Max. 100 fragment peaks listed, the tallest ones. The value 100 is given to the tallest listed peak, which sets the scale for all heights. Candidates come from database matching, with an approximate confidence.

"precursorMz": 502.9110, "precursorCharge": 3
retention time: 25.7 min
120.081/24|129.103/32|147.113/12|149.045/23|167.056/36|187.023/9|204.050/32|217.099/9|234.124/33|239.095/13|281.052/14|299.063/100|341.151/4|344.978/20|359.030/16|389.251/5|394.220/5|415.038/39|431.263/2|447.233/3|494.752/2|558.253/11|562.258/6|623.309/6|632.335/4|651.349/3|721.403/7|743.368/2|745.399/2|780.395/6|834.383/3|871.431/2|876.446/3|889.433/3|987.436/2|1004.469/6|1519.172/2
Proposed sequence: NFIQDEQQDKNK (confidence 99%)
Elemental formula: C63H99N19O24
Matched intensity: 28%
Protein match: Rhoptry protein (PF3D7_1229300, Q8I5C6)
Measured neutral mass: 1505.711 Da
Annotated peaks: Imm-F (120.081), y1-H2O (129.103), y1 (147.113), a2 (234.124), y3 (389.251), y9-NH3++ (558.253), y10++ (623.309), y5 (632.335), y6-NH3 (743.368), y7-H2O (871.431), y7 (889.433), y8-NH3 (987.436), y8 (1004.469)

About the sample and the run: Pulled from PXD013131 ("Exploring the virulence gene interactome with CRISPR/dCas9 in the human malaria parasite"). The sample originates from Plasmodium falciparum 3D7. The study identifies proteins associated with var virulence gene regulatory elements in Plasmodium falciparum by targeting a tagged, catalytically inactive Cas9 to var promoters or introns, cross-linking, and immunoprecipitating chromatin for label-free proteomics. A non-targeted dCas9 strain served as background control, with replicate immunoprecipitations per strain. Conditions of this sample: strain: 3D7. Digest: trypsin. Instrument: Q Exactive HF-X (fragmentation by HCD).